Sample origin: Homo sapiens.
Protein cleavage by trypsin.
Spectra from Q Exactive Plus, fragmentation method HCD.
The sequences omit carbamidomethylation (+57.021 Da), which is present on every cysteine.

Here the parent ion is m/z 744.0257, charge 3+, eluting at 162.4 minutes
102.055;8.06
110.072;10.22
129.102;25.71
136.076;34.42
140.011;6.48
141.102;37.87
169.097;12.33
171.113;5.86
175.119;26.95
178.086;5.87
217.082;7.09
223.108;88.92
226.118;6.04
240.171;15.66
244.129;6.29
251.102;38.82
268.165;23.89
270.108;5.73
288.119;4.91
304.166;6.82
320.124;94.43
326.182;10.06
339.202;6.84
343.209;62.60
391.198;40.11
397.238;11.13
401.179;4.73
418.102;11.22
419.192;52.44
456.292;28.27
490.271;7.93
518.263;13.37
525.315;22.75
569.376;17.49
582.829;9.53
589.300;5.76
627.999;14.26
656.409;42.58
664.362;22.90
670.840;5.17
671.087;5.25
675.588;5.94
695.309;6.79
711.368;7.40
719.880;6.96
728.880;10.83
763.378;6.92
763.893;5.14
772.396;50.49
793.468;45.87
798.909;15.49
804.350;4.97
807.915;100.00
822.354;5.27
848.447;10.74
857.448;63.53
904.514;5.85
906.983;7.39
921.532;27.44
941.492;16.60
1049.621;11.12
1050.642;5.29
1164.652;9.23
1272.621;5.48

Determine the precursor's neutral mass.
Applying (m/z − 1.00728) × 3 yields 2229.055 Da.

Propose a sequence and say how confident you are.
SYS[Phospho]VVASEYDKQHSILPAR
Match probability: 99%

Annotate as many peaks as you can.
immonium E (102.055); immonium H (110.072); immonium Y (136.076); internal PA-CO (141.102); internal PA (169.097); internal VA (171.113); y1 (175.119); internal SE (217.082); a2 (223.108); internal DK (244.129); b2 (251.102); internal ASE-H2O (270.108); internal ASE (288.119); b3-H3PO4 (320.124); y3-NH3 (326.182); y3 (343.209); y7²⁺ (397.238); b3 (418.102); b4-H3PO4 (419.192); y4 (456.292); b5-H3PO4 (518.263); y9²⁺ (525.315); y5 (569.376); y10²⁺ (582.829); b6-H3PO4 (589.300); y6 (656.409); y11²⁺ (664.362); p-H3PO4³⁺ (711.368); y12-H2O²⁺ (719.880); y12²⁺ (728.880); y13²⁺ (772.396); y7 (793.468); y14-H2O²⁺ (798.909); y14²⁺ (807.915); y15-H2O²⁺ (848.447); y15²⁺ (857.448); y16²⁺ (906.983); y8 (921.532); y17-H3PO4²⁺ (941.492); y9 (1049.621); y10 (1164.652)

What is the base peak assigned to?
At m/z 807.915 the ion is y14²⁺, which denotes the last 14 residues (ASEYDKQHSILPAR), charge 2+.

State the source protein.
E3 ubiquitin-protein ligase MYCBP2 (MYCBP2, O75592), residues 3476 to 3494.

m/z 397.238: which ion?
m/z 397.238 is due to y7²⁺, that is, the last 7 residues (HSILPAR), charge 2+.

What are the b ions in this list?
b2 and b3.